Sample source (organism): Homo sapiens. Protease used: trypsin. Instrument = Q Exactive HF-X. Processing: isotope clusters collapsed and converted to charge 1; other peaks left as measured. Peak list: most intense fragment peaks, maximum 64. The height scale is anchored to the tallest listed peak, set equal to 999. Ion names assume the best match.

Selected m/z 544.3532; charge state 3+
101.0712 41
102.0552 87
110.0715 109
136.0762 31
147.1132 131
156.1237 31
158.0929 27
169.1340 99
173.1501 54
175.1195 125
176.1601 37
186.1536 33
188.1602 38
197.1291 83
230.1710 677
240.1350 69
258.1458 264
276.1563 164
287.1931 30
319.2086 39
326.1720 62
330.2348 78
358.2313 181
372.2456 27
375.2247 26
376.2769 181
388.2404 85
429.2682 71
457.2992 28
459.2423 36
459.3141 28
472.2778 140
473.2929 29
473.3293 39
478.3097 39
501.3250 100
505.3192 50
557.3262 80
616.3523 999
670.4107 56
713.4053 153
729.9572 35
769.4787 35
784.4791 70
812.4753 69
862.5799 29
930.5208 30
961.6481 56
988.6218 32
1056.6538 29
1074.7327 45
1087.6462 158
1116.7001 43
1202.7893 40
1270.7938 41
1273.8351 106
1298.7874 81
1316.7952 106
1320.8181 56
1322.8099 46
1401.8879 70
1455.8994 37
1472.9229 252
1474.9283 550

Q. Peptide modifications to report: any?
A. Yes, it is modified: a TMT 6/10/11-plex tag on the N-terminus, a TMT 6/10/11-plex tag on K6 and a TMT 6/10/11-plex tag on K8.

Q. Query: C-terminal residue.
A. Lysine, written K.

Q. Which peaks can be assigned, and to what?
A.
- 376.2769: y1 +K[+229.1629]
- 505.3192: y2 +E
- 862.5799: y3 +K[+229.1629]
- 961.6481: y4 +V
- 1074.7327: y5 +I
- 1202.7893: y6 +Q
- 1273.8351: y7 +A
- 358.2313: b1 +[+229.1629]-Q
- 429.2682: b2 +A
- 557.3262: b3 +Q
- 670.4107: b4 +I
- 769.4787: b5 +V
- 330.2348: a1
- 101.0712: Q immonium
- 102.0552: E immonium
- 230.1710: intact tag

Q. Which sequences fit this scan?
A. [+229.1629]-QAQIVK[+229.1629]EK[+229.1629]
Assignment confidence: confident, 99%

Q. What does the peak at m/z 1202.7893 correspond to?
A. m/z 1202.7893 is identified as y6, representing the last 6 residues (QIVKEK), charge 1+.